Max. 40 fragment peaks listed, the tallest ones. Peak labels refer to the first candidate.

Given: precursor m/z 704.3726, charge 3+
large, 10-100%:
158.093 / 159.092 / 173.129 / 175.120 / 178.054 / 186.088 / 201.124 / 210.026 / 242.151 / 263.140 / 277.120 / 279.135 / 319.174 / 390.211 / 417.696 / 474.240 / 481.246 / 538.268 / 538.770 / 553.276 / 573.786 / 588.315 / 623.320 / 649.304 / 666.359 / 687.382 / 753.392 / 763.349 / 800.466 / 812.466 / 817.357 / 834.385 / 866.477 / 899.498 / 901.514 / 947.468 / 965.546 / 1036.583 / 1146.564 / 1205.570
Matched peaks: y1 +R 175.120, y3 +SG 319.174, y4 +A 390.211, y5 +Y 553.276, y6 +L 666.359, y7 +S 753.392, y8 +L 866.477, y9 +V 965.546, y10 +A 1036.583, b2 +NA 186.088, b7 763.349, b8 +A 834.385, b9 +I 947.468, b11 +QA 1146.564, b8-NH3 817.357, a2 158.093, LS-CO internal 173.129, LS internal 201.124, IQ internal 242.151, YV internal 263.140, PAM[Oxidation]YVA internal 649.304
Candidates, best first:
- NAPAM[Oxidation]YVAIQAVLSLYASGR - very strong
Mods: oxidation on M5
Chemical formula: C94H151N25O28S
Monoisotopic mass: 2110.0881 Da
Precursor error: +3.7 ppm
Explained intensity: 61%
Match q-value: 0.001
Measured neutral mass: 2110.096 Da
Cleavage: one end was not made by the enzyme
Stretches of unproven order: N1-A2, P3-V7, S18-G19

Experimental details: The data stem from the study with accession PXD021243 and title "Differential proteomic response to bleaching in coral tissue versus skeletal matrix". Recorded for this sample: organism: Montipora capitata; material: skeletal matrix; treatment: non-bleached. Digestion protease: trypsin. The mass spectrometer used was Q Exactive, with HCD as the fragmentation method.